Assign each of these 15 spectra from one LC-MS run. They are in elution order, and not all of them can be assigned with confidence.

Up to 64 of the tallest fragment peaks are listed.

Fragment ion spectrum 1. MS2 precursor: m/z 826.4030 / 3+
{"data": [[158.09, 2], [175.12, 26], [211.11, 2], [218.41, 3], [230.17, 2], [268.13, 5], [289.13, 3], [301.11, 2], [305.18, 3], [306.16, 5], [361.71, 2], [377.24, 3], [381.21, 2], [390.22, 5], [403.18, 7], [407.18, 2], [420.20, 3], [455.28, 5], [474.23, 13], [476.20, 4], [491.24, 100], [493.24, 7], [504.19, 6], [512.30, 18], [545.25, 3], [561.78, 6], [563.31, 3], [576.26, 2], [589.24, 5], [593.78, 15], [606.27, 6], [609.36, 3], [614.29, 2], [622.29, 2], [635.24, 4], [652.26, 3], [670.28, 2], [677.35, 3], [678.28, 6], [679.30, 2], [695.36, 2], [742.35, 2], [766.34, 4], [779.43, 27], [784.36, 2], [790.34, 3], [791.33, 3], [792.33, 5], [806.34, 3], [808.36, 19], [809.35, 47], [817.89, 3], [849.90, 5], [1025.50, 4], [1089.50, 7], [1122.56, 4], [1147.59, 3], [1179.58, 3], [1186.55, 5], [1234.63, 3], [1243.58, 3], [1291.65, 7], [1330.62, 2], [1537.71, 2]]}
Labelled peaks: 158.09 (y1-NH3), 175.12 (y1), 230.17 (whole tag), 268.13 (int. GPP[Oxidation]), 381.21 (int. PP[Oxidation]GL), 455.28 (b3), 474.23 (y4), 493.24 (int. PAGPP[Oxidation]G), 512.30 (b4), 545.25 (y10++), 561.78 (y11-CH4SO++), 593.78 (y11++), 609.36 (b5), 614.29 (y6-CH4SO), 622.29 (y12++), 678.28 (y6), 779.43 (b7), 806.34 (y7), 817.89 (y17-CH4SO++), 849.90 (y17++), 1025.50 (y10-CH4SO), 1089.50 (y10), 1122.56 (y11-CH4SO), 1147.59 (b11), 1179.58 (y12-CH4SO), 1186.55 (y11), 1234.63 (b12), 1243.58 (y12), 1291.65 (b13)
Ranking:
  [TMT6plex]-GPAGPP[Oxidation]GPP[Oxidation]GTSGPP[Oxidation]GLQGM[Oxidation]P[Oxidation]GER, 0.70
Neutral mass: 2476.187 Da

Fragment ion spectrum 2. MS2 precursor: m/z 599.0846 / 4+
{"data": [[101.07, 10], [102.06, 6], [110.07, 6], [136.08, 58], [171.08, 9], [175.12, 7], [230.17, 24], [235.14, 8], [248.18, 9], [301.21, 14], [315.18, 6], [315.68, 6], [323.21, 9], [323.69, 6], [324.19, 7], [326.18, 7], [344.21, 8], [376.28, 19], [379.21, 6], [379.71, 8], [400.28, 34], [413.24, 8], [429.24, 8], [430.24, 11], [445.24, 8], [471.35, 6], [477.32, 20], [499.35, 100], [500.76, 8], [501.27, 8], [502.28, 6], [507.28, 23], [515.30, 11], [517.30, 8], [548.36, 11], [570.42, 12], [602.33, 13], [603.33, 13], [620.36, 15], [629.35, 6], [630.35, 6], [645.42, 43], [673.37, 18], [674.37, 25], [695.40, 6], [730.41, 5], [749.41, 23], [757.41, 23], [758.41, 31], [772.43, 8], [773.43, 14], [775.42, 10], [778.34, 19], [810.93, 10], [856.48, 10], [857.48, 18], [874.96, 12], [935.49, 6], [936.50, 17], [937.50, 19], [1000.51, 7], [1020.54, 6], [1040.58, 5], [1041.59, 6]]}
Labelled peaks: 101.07 (imm Q), 102.06 (imm E), 136.08 (imm Y), 230.17 (whole tag), 323.21 (y4++), 344.21 (b1), 376.28 (y1), 477.32 (y2), 507.28 (b2), 548.36 (y3), 620.36 (b3), 645.42 (y4), 695.40 (b8++), 749.41 (b4), 810.93 (b10++), 874.96 (b11++)
Ranking:
  [TMT6plex]-NYLEPGK[TMT6plex]EC[Carbamidomethyl]AQPATK[TMT6plex], 0.90
Modified residues: a TMT 6/10/11-plex tag on the N-terminus, a TMT 6/10/11-plex tag on K7, carbamidomethylation on C9 and a TMT 6/10/11-plex tag on K15
Formula: C97[13C]12H176N23[15N]3O31S
Theoretical neutral mass: 2392.3029 Da
Share of listed intensity explained: 33%
Neutral mass: 2392.309 Da

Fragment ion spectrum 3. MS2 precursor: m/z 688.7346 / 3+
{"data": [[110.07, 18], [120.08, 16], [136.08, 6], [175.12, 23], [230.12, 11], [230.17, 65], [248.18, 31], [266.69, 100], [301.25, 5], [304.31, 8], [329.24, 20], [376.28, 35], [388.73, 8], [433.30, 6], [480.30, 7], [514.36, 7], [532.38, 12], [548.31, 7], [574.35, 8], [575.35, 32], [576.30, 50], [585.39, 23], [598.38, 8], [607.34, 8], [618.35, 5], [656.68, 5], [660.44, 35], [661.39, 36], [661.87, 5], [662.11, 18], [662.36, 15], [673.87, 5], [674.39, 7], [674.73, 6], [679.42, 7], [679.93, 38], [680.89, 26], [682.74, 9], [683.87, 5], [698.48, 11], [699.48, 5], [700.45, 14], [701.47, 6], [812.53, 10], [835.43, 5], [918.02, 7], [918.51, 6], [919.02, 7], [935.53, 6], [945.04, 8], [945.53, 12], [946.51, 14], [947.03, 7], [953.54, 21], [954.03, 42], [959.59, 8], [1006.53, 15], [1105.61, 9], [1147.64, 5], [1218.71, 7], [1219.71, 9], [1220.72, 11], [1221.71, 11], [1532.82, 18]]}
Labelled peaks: 120.08 (imm F), 175.12 (y1), 230.17 (whole tag), 266.69 (y2++), 388.73 (y4++), 480.30 (b7++), 514.36 (b3), 532.38 (y2), 585.39 (b4), 682.74 (prec-H2O+++), 683.87 (y9++), 698.48 (b5), 812.53 (b6), 945.53 (b13++), 959.59 (b7), 1006.53 (y6), 1105.61 (y7), 1532.82 (b12)
Ranking:
  K[TMT6plex]GVAINFVTEEDK[TMT6plex]R, 0.65
  [TMT6plex]-KGVAINFVTEEDK[TMT6plex]R, 0.25
From protein: Eukaryotic initiation factor 4A-II (Eif4a2, Q5RKI1)
Protein positions: 370-383
Neutral mass: 2063.182 Da

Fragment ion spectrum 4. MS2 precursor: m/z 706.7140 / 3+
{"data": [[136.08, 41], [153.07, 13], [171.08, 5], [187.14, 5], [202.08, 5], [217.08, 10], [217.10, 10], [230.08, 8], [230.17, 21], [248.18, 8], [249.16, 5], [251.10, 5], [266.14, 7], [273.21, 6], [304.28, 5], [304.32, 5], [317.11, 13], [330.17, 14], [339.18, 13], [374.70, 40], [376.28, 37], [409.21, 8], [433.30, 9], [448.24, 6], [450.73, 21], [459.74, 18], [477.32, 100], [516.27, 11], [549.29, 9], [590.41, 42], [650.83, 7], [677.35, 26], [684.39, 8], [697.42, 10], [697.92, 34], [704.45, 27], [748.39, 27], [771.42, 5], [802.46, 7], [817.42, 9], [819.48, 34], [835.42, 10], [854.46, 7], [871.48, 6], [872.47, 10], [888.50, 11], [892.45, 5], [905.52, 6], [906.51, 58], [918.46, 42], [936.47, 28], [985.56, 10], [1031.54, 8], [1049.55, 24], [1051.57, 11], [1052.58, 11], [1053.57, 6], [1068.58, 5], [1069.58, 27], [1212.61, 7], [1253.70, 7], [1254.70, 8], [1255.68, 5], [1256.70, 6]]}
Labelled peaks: 136.08 (imm Y), 202.08 (int. N[Deamidated]N-CO), 230.08 (int. N[Deamidated]N), 230.17 (whole tag), 251.10 (int. YS), 317.11 (int. SN[Deamidated]N), 376.28 (y1), 448.24 (b2), 477.32 (y2), 549.29 (b3), 590.41 (y3), 677.35 (b4), 684.39 (b5-CH4SO), 704.45 (y4), 748.39 (b5), 771.42 (b6-CH4SO), 817.42 (b6-H2O), 819.48 (y5), 835.42 (b6), 872.47 (b7-CH4SO), 888.50 (y6-H2O), 906.51 (y6), 918.46 (b7-H2O), 936.47 (b7), 985.56 (b8-CH4SO), 1031.54 (b8-H2O), 1049.55 (b8), 1051.57 (y7-H2O), 1052.58 (y7-H2O M+1), 1069.58 (y7), 1212.61 (b9)
Ranking:
  [TMT6plex]-M[Oxidation]ATQASTLYSN[Deamidated]NITK[TMT6plex], 0.90
  [TMT6plex]-M[Oxidation]ATQASTLYSNN[Deamidated]ITK[TMT6plex], 0.05
Modified residues: a TMT 6/10/11-plex tag on the N-terminus, oxidation on M1, deamidation on N11 and a TMT 6/10/11-plex tag on K15
Formula: C85[13C]8H154N20[15N]2O31S
Theoretical neutral mass: 2117.1080 Da
Share of listed intensity explained: 67%
From protein: proton-translocating NAD(P)(+) transhydrogenase (Nnt, A0A8I6A0P0)
Protein positions: 435-449
Neutral mass: 2117.120 Da

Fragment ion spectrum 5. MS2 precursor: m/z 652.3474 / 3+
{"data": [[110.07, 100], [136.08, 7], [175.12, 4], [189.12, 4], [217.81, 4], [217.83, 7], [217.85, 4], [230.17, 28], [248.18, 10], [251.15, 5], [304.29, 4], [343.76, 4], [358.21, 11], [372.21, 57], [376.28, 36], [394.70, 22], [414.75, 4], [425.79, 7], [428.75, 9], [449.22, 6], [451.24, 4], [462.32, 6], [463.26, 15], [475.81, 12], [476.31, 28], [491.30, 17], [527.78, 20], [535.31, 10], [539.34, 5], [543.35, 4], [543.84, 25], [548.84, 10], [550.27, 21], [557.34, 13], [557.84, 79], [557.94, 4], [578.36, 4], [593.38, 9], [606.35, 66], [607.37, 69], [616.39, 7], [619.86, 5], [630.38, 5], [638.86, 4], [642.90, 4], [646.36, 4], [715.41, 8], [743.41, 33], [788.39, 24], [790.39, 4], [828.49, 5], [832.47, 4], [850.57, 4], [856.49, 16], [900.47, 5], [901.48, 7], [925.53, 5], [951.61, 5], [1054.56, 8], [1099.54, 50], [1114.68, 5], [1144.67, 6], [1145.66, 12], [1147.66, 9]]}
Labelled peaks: 110.07 (imm H), 230.17 (whole tag), 251.15 (int. HL), 372.21 (b5++), 376.28 (y1), 394.70 (y4++), 428.75 (b6++), 451.24 (y5++), 463.26 (b7++), 491.30 (y2), 527.78 (b8++), 535.31 (b3), 550.27 (y7++), 578.36 (a4), 606.35 (b4), 715.41 (a5), 743.41 (b5), 788.39 (y4), 790.39 (b12++), 828.49 (a6), 856.49 (b6), 901.48 (y5), 1054.56 (b8), 1099.54 (y7)
Ranking:
  [TMT6plex]-GTFAHLS[Dehydrated]ELHC[Carbamidomethyl]DK[TMT6plex], 0.85
  [TMT6plex]-GTFAHLSE[Dehydrated]LHC[Carbamidomethyl]DK[TMT6plex], 0.05
Modified residues: a TMT 6/10/11-plex tag on the N-terminus, dehydration on S7, carbamidomethylation on C11 and a TMT 6/10/11-plex tag on K13
Formula: C81[13C]8H137N21[15N]2O24S
Theoretical neutral mass: 1954.0137 Da
Share of listed intensity explained: 57%
Neutral mass: 1954.020 Da

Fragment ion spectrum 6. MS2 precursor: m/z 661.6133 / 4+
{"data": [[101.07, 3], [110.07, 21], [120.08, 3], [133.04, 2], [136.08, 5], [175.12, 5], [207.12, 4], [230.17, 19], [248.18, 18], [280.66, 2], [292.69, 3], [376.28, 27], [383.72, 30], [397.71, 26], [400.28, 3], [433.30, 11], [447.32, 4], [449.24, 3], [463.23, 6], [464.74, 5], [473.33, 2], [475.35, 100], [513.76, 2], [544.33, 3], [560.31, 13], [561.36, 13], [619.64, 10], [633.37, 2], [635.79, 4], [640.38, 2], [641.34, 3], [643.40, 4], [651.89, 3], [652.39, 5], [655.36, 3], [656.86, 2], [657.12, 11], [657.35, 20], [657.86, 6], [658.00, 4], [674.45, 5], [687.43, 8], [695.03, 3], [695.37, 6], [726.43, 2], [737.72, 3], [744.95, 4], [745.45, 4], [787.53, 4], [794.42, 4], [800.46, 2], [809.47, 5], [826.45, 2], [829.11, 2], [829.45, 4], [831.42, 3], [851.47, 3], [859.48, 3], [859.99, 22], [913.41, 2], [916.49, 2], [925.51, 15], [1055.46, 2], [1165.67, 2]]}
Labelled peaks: 101.07 (imm Q), 110.07 (imm H), 133.04 (imm C(cam)), 230.17 (whole tag), 376.28 (y1), 397.71 (b5++), 400.28 (b2), 433.30 (y2), 463.23 (b6++), 513.76 (b7++), 544.33 (y3-NH3), 560.31 (b3), 561.36 (y3), 619.64 (b12+++), 635.79 (b9++), 657.12 (prec-H2O++++), 674.45 (y4), 687.43 (y8++), 695.03 (b14+++), 695.37 (b14+++ M+1), 737.72 (b15+++), 744.95 (y9++), 745.45 (y9++ M+1), 787.53 (y5), 794.42 (b5), 800.46 (y10-H2O++), 809.47 (y10++), 851.47 (y11-NH3++), 859.99 (y11++), 916.49 (y12-H2O++), 925.51 (y12++)
Ranking:
  [TMT6plex]-GLC[Carbamidomethyl]PHMTEDNK[TMT6plex]DLIQGK[TMT6plex], 0.99
Modified residues: a TMT 6/10/11-plex tag on the N-terminus, carbamidomethylation on C3, a TMT 6/10/11-plex tag on K11 and a TMT 6/10/11-plex tag on K17
Formula: C105[13C]12H194N27[15N]3O34S2
Theoretical neutral mass: 2642.4129 Da
Share of listed intensity explained: 50%
From protein: Protein disulfide-isomerase A3 (Pdia3, P11598)
Protein positions: 242-258
Neutral mass: 2642.424 Da

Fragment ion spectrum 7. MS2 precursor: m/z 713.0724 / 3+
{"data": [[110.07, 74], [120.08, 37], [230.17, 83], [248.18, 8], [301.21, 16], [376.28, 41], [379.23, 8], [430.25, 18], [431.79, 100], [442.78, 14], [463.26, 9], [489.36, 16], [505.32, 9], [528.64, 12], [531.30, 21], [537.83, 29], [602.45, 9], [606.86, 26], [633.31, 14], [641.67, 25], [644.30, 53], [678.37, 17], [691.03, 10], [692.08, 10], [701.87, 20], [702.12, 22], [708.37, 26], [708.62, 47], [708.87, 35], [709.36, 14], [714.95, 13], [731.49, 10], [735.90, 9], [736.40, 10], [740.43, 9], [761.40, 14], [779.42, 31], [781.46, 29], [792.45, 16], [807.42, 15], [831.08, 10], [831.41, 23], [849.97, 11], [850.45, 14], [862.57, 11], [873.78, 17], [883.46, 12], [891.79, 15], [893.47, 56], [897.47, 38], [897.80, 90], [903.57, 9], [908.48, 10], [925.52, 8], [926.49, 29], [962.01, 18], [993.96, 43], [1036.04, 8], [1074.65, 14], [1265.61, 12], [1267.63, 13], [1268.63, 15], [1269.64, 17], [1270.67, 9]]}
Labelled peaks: 110.07 (imm H), 230.17 (whole tag), 376.28 (y1), 463.26 (b6++), 489.36 (y2), 602.45 (y3), 606.86 (y9++), 731.49 (y4), 740.43 (b4), 903.57 (y6), 908.48 (b6-NH3), 925.52 (b6)
Ranking:
  [TMT6plex]-LLM[Oxidation]HQGPPDTAELIK[TMT6plex], 0.60
Neutral mass: 2136.195 Da

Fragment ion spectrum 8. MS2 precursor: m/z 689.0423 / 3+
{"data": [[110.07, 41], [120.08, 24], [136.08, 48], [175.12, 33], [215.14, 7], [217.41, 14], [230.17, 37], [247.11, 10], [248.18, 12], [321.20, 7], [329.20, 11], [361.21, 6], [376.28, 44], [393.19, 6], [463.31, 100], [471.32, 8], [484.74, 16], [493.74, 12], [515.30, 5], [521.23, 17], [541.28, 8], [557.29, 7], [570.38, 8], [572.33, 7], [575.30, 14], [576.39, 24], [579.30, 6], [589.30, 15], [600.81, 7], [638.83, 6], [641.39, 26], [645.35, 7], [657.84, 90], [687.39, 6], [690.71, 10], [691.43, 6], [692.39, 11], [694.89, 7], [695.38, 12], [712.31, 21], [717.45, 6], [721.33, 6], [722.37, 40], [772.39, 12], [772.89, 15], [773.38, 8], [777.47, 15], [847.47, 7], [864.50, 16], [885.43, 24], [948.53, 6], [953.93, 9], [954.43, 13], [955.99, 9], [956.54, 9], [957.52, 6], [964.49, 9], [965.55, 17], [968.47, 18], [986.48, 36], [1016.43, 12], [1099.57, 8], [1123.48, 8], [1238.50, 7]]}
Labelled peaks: 120.08 (imm F), 136.08 (imm Y), 215.14 (int. TL), 230.17 (whole tag), 376.28 (y1), 463.31 (y2), 557.29 (b4-H2O), 575.30 (b4), 576.39 (y3), 722.37 (b5), 777.47 (y5), 847.47 (y6-NH3), 864.50 (y6), 885.43 (b6), 948.53 (y7-NH3), 965.55 (y7), 968.47 (b7-H2O), 986.48 (b7), 1099.57 (b8)
Ranking:
  [TMT6plex]-GNSSFYTLTSSNISK[TMT6plex] at M+1, 0.99
Modified residues: a TMT 6/10/11-plex tag on the N-terminus and a TMT 6/10/11-plex tag on K15
Formula: C85[13C]8H148N20[15N]2O30
Theoretical neutral mass: 2063.0941 Da
Share of listed intensity explained: 46%
Neutral mass: 2064.105 Da (M+1 peak)

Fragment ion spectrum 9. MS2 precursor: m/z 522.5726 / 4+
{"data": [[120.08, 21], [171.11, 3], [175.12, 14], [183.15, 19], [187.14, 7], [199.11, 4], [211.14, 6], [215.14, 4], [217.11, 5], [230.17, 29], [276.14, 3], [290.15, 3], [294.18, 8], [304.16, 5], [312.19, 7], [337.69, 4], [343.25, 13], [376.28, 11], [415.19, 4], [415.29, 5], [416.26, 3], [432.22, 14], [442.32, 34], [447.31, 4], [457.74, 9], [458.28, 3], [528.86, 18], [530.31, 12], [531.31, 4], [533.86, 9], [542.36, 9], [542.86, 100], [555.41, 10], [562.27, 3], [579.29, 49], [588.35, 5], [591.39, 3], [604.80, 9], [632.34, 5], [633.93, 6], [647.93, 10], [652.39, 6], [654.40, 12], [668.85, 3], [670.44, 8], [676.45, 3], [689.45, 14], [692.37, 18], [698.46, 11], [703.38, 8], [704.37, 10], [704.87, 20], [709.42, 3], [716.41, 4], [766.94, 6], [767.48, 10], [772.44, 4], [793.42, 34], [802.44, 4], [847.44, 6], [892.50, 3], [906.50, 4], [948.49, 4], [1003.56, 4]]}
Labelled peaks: 120.08 (imm F), 175.12 (y1), 183.15 (int. PI-CO), 187.14 (int. IT-CO), 211.14 (int. PI), 215.14 (int. IT), 230.17 (whole tag), 276.14 (int. FQ), 290.15 (y4++), 294.18 (int. PIT-H2O), 304.16 (y2), 312.19 (int. PIT), 337.69 (y5-H2O++), 343.25 (b1), 415.19 (y3-NH3), 415.29 (int. GK[TMT6plex]), 432.22 (y3), 442.32 (b2), 530.31 (int. N[Deamidated]GK[TMT6plex]), 533.86 (b6-H2O++), 542.86 (b6++), 555.41 (b3), 562.27 (y4-NH3), 579.29 (y4), 591.39 (b7++), 647.93 (b8++), 670.44 (b4), 689.45 (b9-H2O++), 692.37 (y5), 698.46 (b9++), 709.42 (y10++), 766.94 (y11++), 793.42 (y6), 906.50 (y7), 1003.56 (y8)
Ranking:
  [TMT6plex]-LVIN[Deamidated]GK[TMT6plex]PITIFQER, 0.99
Modified residues: a TMT 6/10/11-plex tag on the N-terminus, deamidation on N4 and a TMT 6/10/11-plex tag on K6
Formula: C91[13C]8H165N21[15N]2O25
Theoretical neutral mass: 2086.2556 Da
Share of listed intensity explained: 72%
Neutral mass: 2086.261 Da

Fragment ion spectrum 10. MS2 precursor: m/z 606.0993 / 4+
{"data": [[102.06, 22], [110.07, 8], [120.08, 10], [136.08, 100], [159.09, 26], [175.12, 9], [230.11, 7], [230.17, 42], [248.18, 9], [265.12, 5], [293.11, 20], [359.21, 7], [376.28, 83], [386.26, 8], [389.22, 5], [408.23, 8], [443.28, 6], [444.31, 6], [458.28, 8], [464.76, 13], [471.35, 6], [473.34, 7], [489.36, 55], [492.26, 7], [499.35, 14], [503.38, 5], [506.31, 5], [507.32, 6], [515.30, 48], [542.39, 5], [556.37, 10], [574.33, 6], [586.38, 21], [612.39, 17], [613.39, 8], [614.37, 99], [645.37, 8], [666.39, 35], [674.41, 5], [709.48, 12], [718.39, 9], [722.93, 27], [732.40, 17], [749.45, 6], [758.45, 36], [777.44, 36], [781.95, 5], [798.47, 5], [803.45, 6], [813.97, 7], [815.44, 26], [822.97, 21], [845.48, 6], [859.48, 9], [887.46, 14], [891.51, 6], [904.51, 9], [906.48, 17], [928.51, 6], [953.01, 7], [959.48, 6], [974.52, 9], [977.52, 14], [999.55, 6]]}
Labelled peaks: 102.06 (imm E), 136.08 (imm Y), 159.09 (imm W), 230.17 (whole tag), 265.12 (int. YE-CO), 293.11 (int. YE), 359.21 (b1), 376.28 (y1), 458.28 (b2), 471.35 (y2-H2O), 489.36 (y2), 515.30 (b3), 542.39 (int. ALK[TMT6plex]), 586.38 (a4), 614.37 (b4), 666.39 (y7++), 722.93 (y8++), 749.45 (y9-H2O++), 758.45 (y9++), 777.44 (b5), 781.95 (b10++), 813.97 (y10-H2O++), 822.97 (y10++), 859.48 (y5), 904.51 (y11++), 906.48 (b6), 974.52 (y6), 977.52 (b7)
Ranking:
  [TMT6plex]-EVGVYEALK[TMT6plex]DDS[Dehydrated]WLK[TMT6plex], 0.55
  [TMT6plex]-EVGVYEALK[TMT6plex]DD[Dehydrated]SWLK[TMT6plex], 0.30
From protein: Malate dehydrogenase, cytoplasmic (Mdh1, O88989)
Protein positions: 206-220
Neutral mass: 2420.368 Da

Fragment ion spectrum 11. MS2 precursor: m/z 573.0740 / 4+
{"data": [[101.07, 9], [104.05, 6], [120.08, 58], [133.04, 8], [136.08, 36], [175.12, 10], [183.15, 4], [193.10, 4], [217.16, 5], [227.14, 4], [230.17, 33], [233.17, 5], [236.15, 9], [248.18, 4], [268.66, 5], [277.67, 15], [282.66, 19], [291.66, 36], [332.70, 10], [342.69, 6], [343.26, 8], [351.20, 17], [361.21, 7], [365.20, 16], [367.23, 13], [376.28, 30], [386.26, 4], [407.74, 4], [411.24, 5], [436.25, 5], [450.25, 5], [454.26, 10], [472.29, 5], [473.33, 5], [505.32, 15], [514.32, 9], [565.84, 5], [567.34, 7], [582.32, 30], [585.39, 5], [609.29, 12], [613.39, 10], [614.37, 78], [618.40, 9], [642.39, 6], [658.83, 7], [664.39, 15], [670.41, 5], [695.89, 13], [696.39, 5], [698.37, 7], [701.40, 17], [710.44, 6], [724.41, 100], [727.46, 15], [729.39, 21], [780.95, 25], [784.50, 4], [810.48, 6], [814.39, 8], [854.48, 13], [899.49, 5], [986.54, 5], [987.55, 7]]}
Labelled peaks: none made
Ranking: unidentified
Neutral mass: 2288.267 Da

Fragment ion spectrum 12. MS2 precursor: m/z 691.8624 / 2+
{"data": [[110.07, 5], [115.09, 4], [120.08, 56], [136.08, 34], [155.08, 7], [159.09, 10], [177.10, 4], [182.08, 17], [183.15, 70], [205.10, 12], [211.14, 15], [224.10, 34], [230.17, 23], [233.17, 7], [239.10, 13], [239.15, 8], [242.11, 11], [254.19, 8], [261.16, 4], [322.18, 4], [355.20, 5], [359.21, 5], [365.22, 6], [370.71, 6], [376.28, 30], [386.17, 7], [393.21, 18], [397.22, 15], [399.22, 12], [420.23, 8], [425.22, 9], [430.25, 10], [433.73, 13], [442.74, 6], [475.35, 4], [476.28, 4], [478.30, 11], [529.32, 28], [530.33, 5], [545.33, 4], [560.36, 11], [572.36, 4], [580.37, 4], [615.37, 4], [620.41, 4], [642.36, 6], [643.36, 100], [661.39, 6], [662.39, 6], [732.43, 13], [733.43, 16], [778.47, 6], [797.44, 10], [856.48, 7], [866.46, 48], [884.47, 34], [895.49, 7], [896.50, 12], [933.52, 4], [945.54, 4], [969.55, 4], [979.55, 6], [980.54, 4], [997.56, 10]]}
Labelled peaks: 120.08 (imm F), 136.08 (imm Y), 155.08 (int. PG), 177.10 (int. FG-CO), 182.08 (y1), 205.10 (int. FG), 224.10 (int. PGS-H2O), 230.17 (whole tag), 233.17 (int. LF-CO), 239.10 (y2), 242.11 (int. PGS), 261.16 (int. LF), 355.20 (int. PGSL), 359.21 (b1), 386.17 (y3), 430.25 (b2), 529.32 (b3), 615.37 (a4), 643.36 (b4), 797.44 (b6), 856.48 (a7), 866.46 (b7-H2O), 884.47 (b7), 969.55 (a8), 979.55 (b8-H2O), 997.56 (b8)
Ranking:
  [TMT6plex]-EAVNPGSLFGY, 0.99
Modified residues: a TMT 6/10/11-plex tag on the N-terminus
Formula: C61[13C]4H96N13[15N]O19
Theoretical neutral mass: 1381.7081 Da
Share of listed intensity explained: 57%
From protein: Integrin alpha 3 variant B (Itga3, I4DUB5)
Protein positions: 44-54
Neutral mass: 1381.710 Da

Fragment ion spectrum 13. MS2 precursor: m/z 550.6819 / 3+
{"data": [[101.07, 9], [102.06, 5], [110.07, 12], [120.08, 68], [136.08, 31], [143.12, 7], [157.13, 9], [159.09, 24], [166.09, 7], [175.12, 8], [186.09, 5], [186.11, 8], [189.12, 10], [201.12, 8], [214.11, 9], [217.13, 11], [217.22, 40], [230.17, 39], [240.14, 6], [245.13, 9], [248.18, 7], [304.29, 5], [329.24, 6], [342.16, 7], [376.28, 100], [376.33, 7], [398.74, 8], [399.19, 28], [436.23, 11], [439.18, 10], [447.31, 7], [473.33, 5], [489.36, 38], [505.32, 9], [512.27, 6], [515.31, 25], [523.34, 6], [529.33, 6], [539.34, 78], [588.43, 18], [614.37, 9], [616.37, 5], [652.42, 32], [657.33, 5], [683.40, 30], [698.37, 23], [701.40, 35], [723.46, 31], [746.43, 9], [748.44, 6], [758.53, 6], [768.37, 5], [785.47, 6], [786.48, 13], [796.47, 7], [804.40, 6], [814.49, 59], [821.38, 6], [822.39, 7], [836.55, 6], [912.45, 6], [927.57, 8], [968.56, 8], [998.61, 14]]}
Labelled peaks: 136.08 (imm Y), 201.12 (int. SL), 230.17 (whole tag), 329.24 (b1), 376.28 (y1), 515.31 (b3), 539.34 (y2), 614.37 (b4), 652.42 (y3), 683.40 (b5-H2O), 701.40 (b5), 723.46 (y4), 814.49 (b6), 836.55 (y5), 927.57 (b7), 998.61 (b8)
Ranking:
  [TMT6plex]-VAN[Deamidated]VSLLALYK[TMT6plex], 0.98
Modified residues: a TMT 6/10/11-plex tag on the N-terminus, deamidation on N3 and a TMT 6/10/11-plex tag on K11
Formula: C72[13C]8H134N14[15N]2O20
Theoretical neutral mass: 1649.0169 Da
Share of listed intensity explained: 49%
Neutral mass: 1649.024 Da

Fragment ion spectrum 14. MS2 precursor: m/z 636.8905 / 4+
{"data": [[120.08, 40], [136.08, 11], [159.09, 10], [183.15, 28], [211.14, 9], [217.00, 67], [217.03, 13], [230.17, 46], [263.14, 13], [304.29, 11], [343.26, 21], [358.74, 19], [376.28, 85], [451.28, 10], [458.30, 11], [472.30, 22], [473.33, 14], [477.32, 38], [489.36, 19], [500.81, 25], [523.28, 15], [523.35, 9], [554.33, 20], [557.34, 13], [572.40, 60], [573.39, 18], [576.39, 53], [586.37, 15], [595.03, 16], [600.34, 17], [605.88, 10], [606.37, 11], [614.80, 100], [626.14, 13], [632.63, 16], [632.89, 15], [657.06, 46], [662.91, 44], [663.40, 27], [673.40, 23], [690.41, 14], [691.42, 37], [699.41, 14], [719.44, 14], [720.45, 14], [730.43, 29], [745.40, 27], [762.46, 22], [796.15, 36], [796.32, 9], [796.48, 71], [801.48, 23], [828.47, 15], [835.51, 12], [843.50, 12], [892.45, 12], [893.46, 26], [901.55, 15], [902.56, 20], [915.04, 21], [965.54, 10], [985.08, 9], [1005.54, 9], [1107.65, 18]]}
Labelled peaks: none made
Ranking: unknown
Neutral mass: 2543.533 Da

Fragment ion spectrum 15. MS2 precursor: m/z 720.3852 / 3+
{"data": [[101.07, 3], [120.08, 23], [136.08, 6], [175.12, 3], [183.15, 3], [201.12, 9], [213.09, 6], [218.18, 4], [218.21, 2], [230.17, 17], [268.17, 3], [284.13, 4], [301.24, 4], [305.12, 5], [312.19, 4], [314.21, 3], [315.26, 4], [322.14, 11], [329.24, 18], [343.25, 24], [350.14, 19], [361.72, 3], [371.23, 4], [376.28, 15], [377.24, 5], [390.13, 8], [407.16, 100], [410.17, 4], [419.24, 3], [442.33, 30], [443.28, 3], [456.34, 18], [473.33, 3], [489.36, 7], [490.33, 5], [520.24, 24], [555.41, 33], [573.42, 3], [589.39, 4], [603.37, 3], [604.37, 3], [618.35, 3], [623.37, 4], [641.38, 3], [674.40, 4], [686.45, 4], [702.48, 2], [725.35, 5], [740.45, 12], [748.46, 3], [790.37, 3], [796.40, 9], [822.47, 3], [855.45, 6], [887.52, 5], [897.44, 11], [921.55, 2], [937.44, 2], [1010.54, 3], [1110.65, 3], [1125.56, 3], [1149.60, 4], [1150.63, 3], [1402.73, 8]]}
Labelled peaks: 120.08 (imm F), 175.12 (y1), 230.17 (whole tag), 301.24 (a1), 329.24 (b1), 443.28 (b2), 623.37 (b4-H2O), 641.38 (b4), 725.35 (y7), 740.45 (b5), 796.40 (y8), 887.52 (b6), 897.44 (y9), 1010.54 (y10), 1125.56 (y11), 1149.60 (b8)
Ranking:
  [TMT6plex]-VNPTVFFDITAD[Dehydrated]GEPLGR, 0.50
  [TMT6plex]-VNPTVFFDITADGE[Dehydrated]PLGR, 0.35
Neutral mass: 2158.134 Da

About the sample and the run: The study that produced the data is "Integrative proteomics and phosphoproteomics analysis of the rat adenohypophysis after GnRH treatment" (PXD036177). Material from Rattus norvegicus was analysed. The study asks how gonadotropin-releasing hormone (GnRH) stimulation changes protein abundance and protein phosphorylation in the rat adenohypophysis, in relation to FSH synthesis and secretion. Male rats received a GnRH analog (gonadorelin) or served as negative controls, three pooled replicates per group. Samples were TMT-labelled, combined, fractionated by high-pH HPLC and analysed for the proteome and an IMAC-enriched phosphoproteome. The sample: material: adenohypophysis; multiplexed conditions: negative control and GnRH (gonadorelin) treated. Proteins were cut into peptides with trypsin. Fragmentation was carried out by HCD, with Q Exactive HF as the instrument.